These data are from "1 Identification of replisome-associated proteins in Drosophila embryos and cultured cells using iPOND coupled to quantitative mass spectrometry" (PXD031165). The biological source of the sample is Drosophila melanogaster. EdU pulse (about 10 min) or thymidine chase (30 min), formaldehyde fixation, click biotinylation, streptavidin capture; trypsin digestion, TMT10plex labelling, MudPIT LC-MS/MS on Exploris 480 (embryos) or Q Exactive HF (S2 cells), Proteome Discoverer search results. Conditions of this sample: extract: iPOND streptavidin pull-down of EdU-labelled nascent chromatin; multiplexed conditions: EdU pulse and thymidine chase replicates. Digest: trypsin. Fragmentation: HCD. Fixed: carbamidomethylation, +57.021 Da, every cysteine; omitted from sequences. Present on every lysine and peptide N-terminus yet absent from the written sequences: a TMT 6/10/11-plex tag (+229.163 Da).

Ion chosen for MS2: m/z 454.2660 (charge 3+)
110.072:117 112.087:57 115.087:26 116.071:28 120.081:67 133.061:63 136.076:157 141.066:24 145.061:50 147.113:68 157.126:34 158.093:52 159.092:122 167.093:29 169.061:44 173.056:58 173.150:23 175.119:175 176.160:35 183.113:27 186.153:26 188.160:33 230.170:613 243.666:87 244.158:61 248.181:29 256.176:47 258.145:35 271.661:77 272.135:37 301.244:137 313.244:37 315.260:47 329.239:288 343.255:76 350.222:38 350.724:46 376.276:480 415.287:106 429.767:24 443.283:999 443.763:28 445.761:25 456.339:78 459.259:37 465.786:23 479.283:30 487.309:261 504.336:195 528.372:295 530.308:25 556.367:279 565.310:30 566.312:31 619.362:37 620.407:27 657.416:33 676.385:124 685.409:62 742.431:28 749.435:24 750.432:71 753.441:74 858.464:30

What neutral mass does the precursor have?
The value is 1359.776 Da, the product of (m/z − 1.00728) and 3.

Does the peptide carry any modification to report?
Negative.

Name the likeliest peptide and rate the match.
{"VNLEGDQK": "99%"}

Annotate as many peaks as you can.
145.061 -> int. GD-CO, 173.056 -> int. GD, 230.170 -> whole tag, 244.158 -> y2-NH3++, 301.244 -> a1, 329.239 -> b1, 376.276 -> y1, 415.287 -> a2, 443.283 -> b2, 487.309 -> y2-NH3, 504.336 -> y2, 528.372 -> a3, 556.367 -> b3, 619.362 -> y3, 657.416 -> a4, 676.385 -> y4, 685.409 -> b4, 742.431 -> b5